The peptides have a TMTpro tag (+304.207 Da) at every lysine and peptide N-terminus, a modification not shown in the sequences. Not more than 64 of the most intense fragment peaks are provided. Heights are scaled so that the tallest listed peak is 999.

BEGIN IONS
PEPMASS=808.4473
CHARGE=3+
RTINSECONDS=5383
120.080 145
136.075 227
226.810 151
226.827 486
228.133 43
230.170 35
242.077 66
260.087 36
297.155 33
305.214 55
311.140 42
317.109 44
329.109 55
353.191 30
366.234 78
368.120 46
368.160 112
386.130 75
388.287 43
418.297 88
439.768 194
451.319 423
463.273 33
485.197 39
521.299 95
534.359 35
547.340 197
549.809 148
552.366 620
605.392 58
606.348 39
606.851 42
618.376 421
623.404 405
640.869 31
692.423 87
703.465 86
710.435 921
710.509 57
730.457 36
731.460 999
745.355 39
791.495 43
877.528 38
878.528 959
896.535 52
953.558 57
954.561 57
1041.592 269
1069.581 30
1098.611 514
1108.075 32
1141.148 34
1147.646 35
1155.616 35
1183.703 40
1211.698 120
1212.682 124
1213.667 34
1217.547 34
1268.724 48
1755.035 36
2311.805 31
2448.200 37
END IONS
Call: LEALFYGLGSDGSVSATK
Estimated probability: 99%
Mods: only the fixed ones | Calculated monoisotopic mass: 2422.3241 Da | Matched intensity: 78% | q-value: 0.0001 | Residues whose order the peaks leave open: S10-D11, S13-V14
What each peak is: F immonium at 120.080, Y immonium at 136.075, internal-GLG at 228.133, internal-GSD-H2O at 242.077, internal-GSD at 260.087, tag ion at 305.214, internal-FY at 311.140, internal-GSDG at 317.109, internal-FYG at 368.160, b1 at 418.297, y6-H2O(2+) at 439.768, y1 at 451.319, y2-H2O at 534.359, b2 at 547.340, y2 at 552.366, y3-H2O at 605.392, b3 at 618.376, y3 at 623.404, y4-H2O at 692.423, a4 at 703.465, y4 at 710.435, b4 at 731.460, y5-H2O at 791.495, b5 at 878.528, y6 at 896.535, y7 at 953.558, y7 13C at 954.561, b6 at 1041.592, b7 at 1098.611, y9 at 1155.616, a8 at 1183.703, b8 at 1211.698, b9 at 1268.724

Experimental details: Enzymatic digestion was performed using trypsin. Acquisition instrument: Orbitrap Fusion Lumos.